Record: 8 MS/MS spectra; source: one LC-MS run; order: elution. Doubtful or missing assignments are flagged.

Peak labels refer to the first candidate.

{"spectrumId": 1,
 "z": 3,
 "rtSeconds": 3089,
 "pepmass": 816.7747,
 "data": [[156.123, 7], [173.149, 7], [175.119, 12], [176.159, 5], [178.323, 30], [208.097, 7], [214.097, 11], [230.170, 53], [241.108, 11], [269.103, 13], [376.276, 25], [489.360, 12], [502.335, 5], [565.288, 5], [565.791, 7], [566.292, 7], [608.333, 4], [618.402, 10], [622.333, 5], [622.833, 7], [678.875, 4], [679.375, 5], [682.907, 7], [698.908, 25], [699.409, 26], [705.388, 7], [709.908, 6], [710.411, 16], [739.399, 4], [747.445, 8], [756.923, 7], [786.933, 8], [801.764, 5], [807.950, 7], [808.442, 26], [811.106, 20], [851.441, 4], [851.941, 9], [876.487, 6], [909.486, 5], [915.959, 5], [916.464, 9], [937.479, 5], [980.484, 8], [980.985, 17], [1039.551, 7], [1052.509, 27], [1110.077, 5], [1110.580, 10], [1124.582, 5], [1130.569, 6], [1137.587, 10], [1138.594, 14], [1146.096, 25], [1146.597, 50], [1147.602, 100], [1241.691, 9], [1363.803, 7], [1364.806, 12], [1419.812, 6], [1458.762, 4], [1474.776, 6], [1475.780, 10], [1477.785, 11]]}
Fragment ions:
* 230.170 = cleaved tag
* 1052.509 = b6
* 699.409 = y7²⁺ 13C
* 808.442 = b4
* 376.276 = y1
* 698.908 = y7²⁺
* 811.106 = parent-NH3³⁺
* 980.985 = b11²⁺ 13C
* 489.360 = y2
* 618.402 = y3
* 916.464 = b10²⁺ 13C
* 851.941 = b9²⁺ 13C
* 980.484 = b11²⁺
* 747.445 = y4
* 1039.551 = y6
* 705.388 = b7²⁺
* 876.487 = y5
* 915.959 = b10²⁺
* 937.479 = b5
* 909.486 = a5
* 851.441 = b9²⁺
Candidate: [TMT6plex]-YSQK[Lactyl]EDK[TMT6plex]YEEEIK[TMT6plex], probability 0.75

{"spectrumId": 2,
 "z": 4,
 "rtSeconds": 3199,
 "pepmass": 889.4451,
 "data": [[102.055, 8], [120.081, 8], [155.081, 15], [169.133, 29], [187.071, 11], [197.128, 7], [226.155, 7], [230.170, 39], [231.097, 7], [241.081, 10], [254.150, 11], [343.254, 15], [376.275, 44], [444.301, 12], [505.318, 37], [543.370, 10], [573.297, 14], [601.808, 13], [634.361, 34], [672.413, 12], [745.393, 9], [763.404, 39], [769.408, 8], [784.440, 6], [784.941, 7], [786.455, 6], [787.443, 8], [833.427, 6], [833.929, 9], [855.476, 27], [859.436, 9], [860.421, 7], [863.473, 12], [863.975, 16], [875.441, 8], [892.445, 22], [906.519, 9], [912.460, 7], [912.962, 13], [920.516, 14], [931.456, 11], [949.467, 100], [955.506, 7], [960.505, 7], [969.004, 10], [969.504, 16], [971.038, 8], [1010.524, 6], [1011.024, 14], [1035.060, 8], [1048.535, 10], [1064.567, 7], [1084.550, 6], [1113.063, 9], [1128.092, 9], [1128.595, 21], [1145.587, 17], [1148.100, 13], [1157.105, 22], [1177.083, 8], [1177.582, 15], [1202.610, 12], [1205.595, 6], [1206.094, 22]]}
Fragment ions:
* 949.467 = y6
* 376.275 = y1
* 763.404 = y4
* 230.170 = cleaved tag
* 505.318 = y2
* 634.361 = y3
* 169.133 = internal PV-CO
* 855.476 = b6-H2O
* 892.445 = y5
* 1145.587 = y8
* 863.975 = b12-H3PO4²⁺ 13C
* 969.504 = b13²⁺ 13C
* 155.081 = internal GP
* 343.254 = b1
* 573.297 = y8²⁺
* 1011.024 = b14-NH3²⁺
* 601.808 = y9²⁺
* 912.962 = b12²⁺ 13C
* 444.301 = b2
* 1202.610 = y9
* 863.473 = b12-H3PO4²⁺
* 672.413 = b4
* 187.071 = internal EG
* 254.150 = internal GPV
* 931.456 = y6-H2O
* 543.370 = b3
* 969.004 = b13²⁺
* 1048.535 = y7
* 745.393 = y4-H2O
* 102.055 = immonium E
* 1035.060 = b15-H3PO4²⁺
* 875.441 = b11-NH3²⁺
* 912.460 = b12²⁺
* 197.128 = internal PV
* 784.941 = b10-H2O²⁺ 13C
* 231.097 = internal TE
* 784.440 = b10-H2O²⁺
* 1010.524 = b14-H2O²⁺
* 786.455 = b5
Candidate: [TMT6plex]-LTVENSPK[TMT6plex]Q[Deamidated]ET[Phospho]GITEGQGPVGEEEEK[TMT6plex] as its M+1 isotope, probability 0.75; [TMT6plex]-LTVEN[Deamidated]SPK[TMT6plex]QET[Phospho]GITEGQGPVGEEEEK[TMT6plex] as its M+1 isotope, probability 0.10; [TMT6plex]-LTVENS[Phospho]PK[TMT6plex]QETGITEGQGPVGEEEEK[TMT6plex] as its M+2 isotope, probability 0.05
Organism: Mus musculus

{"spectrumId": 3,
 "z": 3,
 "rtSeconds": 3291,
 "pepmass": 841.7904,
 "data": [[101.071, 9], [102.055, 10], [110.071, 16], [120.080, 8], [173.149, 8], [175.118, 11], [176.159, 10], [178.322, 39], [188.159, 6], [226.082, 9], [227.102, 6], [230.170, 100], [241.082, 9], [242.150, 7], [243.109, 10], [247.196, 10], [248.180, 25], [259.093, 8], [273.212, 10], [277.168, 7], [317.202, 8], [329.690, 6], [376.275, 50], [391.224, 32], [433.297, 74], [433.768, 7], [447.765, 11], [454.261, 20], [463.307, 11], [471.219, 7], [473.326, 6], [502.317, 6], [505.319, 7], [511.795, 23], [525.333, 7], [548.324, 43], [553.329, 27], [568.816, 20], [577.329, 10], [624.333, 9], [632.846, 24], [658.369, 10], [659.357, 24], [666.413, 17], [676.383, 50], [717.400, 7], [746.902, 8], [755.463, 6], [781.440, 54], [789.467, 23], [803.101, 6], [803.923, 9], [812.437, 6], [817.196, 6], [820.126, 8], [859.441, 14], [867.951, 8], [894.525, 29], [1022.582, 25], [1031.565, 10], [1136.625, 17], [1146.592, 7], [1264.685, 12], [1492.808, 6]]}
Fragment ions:
* 230.170 = cleaved tag
* 433.297 = y2
* 781.440 = b5
* 676.383 = y4
* 376.275 = y1
* 548.324 = y3
* 391.224 = b5²⁺
* 894.525 = b6
* 553.329 = b3
* 1022.582 = b7
* 659.357 = y4-NH3
* 632.846 = b9²⁺
* 511.795 = b7²⁺
* 789.467 = y5
* 568.816 = b8²⁺
* 454.261 = b2
* 666.413 = b4
* 1136.625 = b8
* 110.071 = immonium H
* 859.441 = b13-NH3²⁺
* 1264.685 = b9
* 447.765 = b6²⁺
* 243.109 = internal QN
* 658.369 = y4-H2O
* 1031.565 = y7
* 803.923 = b12²⁺
* 624.333 = b9-NH3²⁺
* 101.071 = immonium Q
* 867.951 = b13²⁺
* 746.902 = b11²⁺
* 317.202 = b1
* 1146.592 = y8
* 525.333 = a3
* 242.150 = internal LQ
* 277.168 = b3²⁺
* 471.219 = internal DLQN
* 1492.808 = b11
Candidate: [TMT6plex]-SHVLDLQNQLDNQIQN[Deamidated]GK[TMT6plex], probability 0.99
Bonds covered: 17 of 17
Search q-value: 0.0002
Organism: Mus musculus

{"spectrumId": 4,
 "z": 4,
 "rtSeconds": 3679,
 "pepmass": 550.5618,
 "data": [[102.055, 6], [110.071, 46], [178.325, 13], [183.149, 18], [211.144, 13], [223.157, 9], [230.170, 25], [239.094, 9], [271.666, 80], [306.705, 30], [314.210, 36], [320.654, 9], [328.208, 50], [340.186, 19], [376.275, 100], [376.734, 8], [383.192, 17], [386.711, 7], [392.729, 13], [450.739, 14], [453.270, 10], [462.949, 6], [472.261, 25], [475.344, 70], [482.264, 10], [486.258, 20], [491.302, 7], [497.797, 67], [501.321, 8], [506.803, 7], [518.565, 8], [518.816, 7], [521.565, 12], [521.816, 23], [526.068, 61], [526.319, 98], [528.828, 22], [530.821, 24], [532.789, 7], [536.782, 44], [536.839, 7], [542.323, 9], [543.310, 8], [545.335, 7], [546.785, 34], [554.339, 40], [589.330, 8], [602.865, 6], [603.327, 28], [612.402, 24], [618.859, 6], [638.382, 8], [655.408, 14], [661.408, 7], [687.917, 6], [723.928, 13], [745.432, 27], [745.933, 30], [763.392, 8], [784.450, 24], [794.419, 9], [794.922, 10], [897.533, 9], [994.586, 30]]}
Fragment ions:
* 376.275 = y1
* 526.319 = parent-H3PO4⁴⁺ 13C
* 271.666 = b3-H3PO4²⁺
* 475.344 = y2
* 497.797 = y7²⁺
* 526.068 = parent-H3PO4⁴⁺
* 328.208 = b4-H3PO4²⁺
* 110.071 = immonium H
* 554.339 = y8²⁺
* 546.785 = b7²⁺
* 745.933 = b12-H3PO4²⁺ 13C
* 306.705 = y3²⁺
* 994.586 = y7
* 603.327 = b8²⁺
* 745.432 = b12-H3PO4²⁺
* 230.170 = cleaved tag
* 784.450 = y5
* 612.402 = y3
* 340.186 = internal PLE
* 183.149 = internal LP-CO
* 383.192 = internal PIGN[Deamidated]
* 655.408 = b4-H3PO4
* 392.729 = y5²⁺
* 723.928 = y11²⁺
* 211.144 = internal LP
* 453.270 = internal LPLE
* 794.922 = b12²⁺ 13C
* 482.264 = b6²⁺
* 320.654 = b3²⁺
* 542.323 = b3-H3PO4
* 897.533 = y6
* 794.419 = b12²⁺
* 376.734 = b5-H3PO4²⁺
* 102.055 = immonium E
* 618.859 = y9²⁺
* 687.917 = b11-H3PO4²⁺
* 602.865 = b9-H3PO4²⁺
Candidate: [TMT6plex]-RSS[Phospho]LPLELPIGN[Deamidated]HVK[TMT6plex], probability 0.90
Bonds covered: 10 of 14
Organism: Mus musculus

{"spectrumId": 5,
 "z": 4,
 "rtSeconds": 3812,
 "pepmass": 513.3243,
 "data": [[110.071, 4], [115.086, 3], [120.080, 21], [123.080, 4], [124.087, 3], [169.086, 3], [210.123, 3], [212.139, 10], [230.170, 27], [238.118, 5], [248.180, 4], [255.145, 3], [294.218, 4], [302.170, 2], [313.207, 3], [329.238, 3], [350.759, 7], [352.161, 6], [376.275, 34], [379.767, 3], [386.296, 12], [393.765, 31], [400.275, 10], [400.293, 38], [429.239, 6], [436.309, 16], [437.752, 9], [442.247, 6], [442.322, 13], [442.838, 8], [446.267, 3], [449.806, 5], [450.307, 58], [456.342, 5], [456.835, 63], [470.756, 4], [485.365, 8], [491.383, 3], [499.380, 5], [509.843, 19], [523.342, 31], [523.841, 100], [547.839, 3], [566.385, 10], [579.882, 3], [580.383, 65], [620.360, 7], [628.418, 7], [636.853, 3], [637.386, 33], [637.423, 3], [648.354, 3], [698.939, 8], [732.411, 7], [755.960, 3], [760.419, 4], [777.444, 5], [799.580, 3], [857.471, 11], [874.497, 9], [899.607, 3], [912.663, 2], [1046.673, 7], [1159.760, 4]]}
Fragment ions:
* 523.841 = b5²⁺
* 580.383 = b6²⁺
* 450.307 = b4²⁺
* 376.275 = y1
* 523.342 = y2
* 393.765 = b3²⁺
* 230.170 = cleaved tag
* 120.080 = immonium F
* 874.497 = y5-NH3
* 437.752 = y5-NH3²⁺
* 1046.673 = b5
* 620.360 = y3-H2O
* 777.444 = y4-NH3
* 294.218 = b1²⁺
* 1159.760 = b6
* 899.607 = b4
* 755.960 = b9-NH3²⁺
* 446.267 = y5²⁺
Candidate: [TMT6plex]-K[TMT6plex]AQLFLPRN[Deamidated]FK[TMT6plex], probability 0.90
Bonds covered: 7 of 10
Organism: Mus musculus

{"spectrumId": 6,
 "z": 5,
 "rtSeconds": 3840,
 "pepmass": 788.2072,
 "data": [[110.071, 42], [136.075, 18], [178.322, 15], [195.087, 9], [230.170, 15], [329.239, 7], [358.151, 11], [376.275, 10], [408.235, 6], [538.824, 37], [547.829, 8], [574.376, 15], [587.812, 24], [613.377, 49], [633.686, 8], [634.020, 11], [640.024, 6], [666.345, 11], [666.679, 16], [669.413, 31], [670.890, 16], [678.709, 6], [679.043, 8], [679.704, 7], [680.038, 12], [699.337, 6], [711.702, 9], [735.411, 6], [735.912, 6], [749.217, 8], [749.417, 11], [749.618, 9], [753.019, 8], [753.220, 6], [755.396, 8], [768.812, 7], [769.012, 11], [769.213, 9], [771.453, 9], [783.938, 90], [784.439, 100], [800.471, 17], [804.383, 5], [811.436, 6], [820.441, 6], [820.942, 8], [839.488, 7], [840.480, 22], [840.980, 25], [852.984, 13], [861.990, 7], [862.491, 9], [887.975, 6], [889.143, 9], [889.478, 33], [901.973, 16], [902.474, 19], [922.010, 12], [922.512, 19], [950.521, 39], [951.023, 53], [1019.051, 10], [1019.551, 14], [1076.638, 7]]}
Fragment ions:
* 784.439 = y12²⁺ 13C
* 783.938 = y12²⁺
* 951.023 = y15²⁺ 13C
* 613.377 = y9²⁺
* 110.071 = immonium H
* 950.521 = y15²⁺
* 669.413 = b5-H3PO4
* 840.980 = y13²⁺ 13C
* 587.812 = b9-H3PO4²⁺
* 840.480 = y13²⁺
* 902.474 = b15-H3PO4²⁺ 13C
* 922.512 = y14²⁺ 13C
* 136.075 = immonium Y
* 800.471 = y5
* 901.973 = b15-H3PO4²⁺
* 670.890 = y10²⁺
* 574.376 = y3
* 230.170 = cleaved tag
* 1019.551 = y16²⁺ 13C
* 680.038 = y16³⁺ 13C
* 922.010 = y14²⁺
* 358.151 = internal YHG
* 634.020 = y15³⁺
* 1019.051 = y16²⁺
* 376.275 = y1
* 889.143 = y22³⁺
* 195.087 = internal HG
* 820.942 = b14-H3PO4²⁺ 13C
* 329.239 = b1
* 679.704 = y16³⁺
* 735.912 = y11²⁺ 13C
* 735.411 = y11²⁺
* 820.441 = b14-H3PO4²⁺
Candidate: [TMT6plex]-VASLS[Phospho]PART[Phospho]PPASLYHGYLPEN[Deamidated]GVLRPEPTK[TMT6plex], probability 0.90
Bonds covered: 13 of 30
Organism: Mus musculus

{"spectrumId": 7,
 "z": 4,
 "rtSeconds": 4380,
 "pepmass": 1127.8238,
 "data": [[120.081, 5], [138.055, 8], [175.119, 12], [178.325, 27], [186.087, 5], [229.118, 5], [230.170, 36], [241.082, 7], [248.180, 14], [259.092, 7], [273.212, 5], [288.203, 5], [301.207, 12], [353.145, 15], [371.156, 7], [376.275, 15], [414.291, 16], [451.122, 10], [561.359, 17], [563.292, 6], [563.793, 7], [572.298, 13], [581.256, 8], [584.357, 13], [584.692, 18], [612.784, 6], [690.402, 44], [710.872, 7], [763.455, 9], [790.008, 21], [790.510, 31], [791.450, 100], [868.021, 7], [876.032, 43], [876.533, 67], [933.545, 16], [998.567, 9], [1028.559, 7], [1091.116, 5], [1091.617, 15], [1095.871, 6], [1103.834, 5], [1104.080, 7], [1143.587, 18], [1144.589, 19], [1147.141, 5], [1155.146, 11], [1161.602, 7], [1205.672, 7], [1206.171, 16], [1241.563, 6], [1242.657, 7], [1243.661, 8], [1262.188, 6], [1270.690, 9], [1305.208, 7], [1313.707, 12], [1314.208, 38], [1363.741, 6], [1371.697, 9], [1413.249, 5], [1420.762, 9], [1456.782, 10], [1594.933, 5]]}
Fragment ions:
* 791.450 = b5
* 876.533 = y11²⁺ 13C
* 690.402 = b4
* 876.032 = y11²⁺
* 230.170 = cleaved tag
* 790.510 = y9²⁺ 13C
* 790.008 = y9²⁺
* 1144.589 = b9-H3PO4 13C
* 1143.587 = b9-H3PO4
* 584.692 = y11³⁺ 13C
* 561.359 = b3
* 414.291 = b2
* 584.357 = y11³⁺
* 175.119 = y1
* 301.207 = b1
* 451.122 = internal PS[Phospho]AD
* 763.455 = a5
* 1371.697 = b11-H3PO4
* 1243.661 = b10-H3PO4 13C
* 1028.559 = b8-H3PO4
* 1242.657 = b10-H3PO4
* 1241.563 = b9
* 120.081 = immonium F
* 273.212 = a1
Candidate: [TMT6plex]-ALFQ[Deamidated]TPS[Phospho]ADVEEANVSETGASVENGDK[TMT6plex]TFISQLK[TMT6plex]R as its M+1 isotope, probability 0.65

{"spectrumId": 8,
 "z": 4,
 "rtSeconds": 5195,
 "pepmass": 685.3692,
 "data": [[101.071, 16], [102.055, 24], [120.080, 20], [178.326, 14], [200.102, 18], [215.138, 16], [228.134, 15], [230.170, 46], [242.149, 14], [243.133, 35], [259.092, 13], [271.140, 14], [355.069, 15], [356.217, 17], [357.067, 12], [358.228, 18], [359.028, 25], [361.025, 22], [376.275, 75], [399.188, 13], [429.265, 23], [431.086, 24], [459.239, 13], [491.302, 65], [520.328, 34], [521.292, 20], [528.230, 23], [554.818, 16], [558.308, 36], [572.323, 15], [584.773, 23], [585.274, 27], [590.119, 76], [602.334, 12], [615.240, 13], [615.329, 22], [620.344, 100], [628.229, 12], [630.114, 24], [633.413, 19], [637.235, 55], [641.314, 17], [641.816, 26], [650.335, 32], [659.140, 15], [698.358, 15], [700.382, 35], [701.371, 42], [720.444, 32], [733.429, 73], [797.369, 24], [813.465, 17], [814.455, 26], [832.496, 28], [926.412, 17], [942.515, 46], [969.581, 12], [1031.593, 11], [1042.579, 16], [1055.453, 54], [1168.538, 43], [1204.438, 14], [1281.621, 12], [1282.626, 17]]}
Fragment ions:
* 620.344 = y3
* 376.275 = y1
* 733.429 = y4
* 491.302 = y2
* 1055.453 = b6
* 230.170 = cleaved tag
* 1168.538 = b7
* 832.496 = y5
* 797.369 = b4
* 102.055 = immonium E
* 120.080 = immonium F
* 358.228 = b1
* 356.217 = internal ELI
* 1282.626 = b8 13C
* 926.412 = b5
* 101.071 = immonium Q
* 271.140 = internal AAQ
* 1281.621 = b8
* 602.334 = y3-H2O
* 1031.593 = y7
Candidate: [TMT6plex]-QFEM[Dioxidation]EELILELAAQVLEDK[TMT6plex], probability 0.85
Bonds covered: 12 of 18
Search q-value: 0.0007
Organism: Mus musculus

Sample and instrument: Taxonomy: Mus musculus. Recorded for this sample: strain: C57BL/6J; material: quadriceps muscle; extract: TiO2 phosphopeptide enrichment (acetyl-lysine flow-through); sex: female; mixed groups: young, aged, aged + Corylin, pooled reference. Protease: trypsin. Spectra were acquired on Orbitrap Fusion Lumos.